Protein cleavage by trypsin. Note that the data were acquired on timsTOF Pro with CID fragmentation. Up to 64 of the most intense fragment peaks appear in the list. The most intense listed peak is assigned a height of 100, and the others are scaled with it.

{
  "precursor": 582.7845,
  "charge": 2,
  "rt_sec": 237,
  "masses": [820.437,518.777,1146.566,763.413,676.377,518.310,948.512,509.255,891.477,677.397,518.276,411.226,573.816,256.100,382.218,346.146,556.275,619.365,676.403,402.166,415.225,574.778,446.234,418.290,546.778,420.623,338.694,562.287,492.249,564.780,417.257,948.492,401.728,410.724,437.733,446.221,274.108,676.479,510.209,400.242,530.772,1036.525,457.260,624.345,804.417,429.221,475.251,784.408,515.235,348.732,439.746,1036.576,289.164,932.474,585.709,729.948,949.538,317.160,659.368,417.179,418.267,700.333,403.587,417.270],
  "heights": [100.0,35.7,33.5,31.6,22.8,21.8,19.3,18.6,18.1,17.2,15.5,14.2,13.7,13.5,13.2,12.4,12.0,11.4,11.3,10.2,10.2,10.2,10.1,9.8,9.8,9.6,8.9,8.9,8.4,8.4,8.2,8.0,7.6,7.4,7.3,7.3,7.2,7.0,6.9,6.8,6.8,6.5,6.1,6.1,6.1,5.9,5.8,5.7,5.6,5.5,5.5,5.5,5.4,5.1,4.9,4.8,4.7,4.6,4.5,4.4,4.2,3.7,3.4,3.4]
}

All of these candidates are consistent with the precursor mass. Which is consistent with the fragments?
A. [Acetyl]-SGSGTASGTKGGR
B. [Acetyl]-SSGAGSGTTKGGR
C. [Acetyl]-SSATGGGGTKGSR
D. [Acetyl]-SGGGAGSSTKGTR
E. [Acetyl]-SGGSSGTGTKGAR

Answer: B ([Acetyl]-SSGAGSGTTKGGR). In terms of matched b and y ions, the counts are 6 for A, 13 for B, 1 for C, 0 for D and 0 for E.

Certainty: 0.99
Fragment annotation: 289.164 -> y3, 417.257 -> y4, 518.310 -> y5, 619.365 -> y6, 676.377 -> y7, 338.694 -> y7^2, 763.413 -> y8, 820.437 -> y9, 410.724 -> y9^2, 891.477 -> y10, 446.234 -> y10^2, 948.492 -> y11, 518.276 -> y12^2, 274.108 -> b3, 402.166 -> b5, 437.733 -> y10-NH3^2, 509.255 -> y12-H2O^2, 256.100 -> b3-H2O